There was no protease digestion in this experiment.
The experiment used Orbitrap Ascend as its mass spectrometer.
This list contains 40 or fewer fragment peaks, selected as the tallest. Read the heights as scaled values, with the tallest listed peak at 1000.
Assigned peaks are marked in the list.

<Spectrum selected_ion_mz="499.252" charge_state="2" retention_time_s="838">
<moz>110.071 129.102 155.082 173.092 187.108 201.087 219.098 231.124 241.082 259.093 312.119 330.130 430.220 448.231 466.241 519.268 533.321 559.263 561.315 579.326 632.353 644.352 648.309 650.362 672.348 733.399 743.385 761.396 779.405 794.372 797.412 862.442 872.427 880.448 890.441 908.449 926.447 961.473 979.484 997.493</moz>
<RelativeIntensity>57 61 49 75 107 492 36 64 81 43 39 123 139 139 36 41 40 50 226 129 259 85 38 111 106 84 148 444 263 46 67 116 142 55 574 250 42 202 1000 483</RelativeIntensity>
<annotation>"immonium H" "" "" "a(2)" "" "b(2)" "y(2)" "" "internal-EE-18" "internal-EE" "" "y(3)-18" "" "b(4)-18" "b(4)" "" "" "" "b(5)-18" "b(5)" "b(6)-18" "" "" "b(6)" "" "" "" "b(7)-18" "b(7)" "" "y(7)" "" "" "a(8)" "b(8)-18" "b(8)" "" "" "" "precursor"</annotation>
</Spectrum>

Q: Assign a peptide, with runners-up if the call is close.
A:
1. EAKHIAEEA [almost certain, 99%]

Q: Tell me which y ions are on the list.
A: y2 and y7.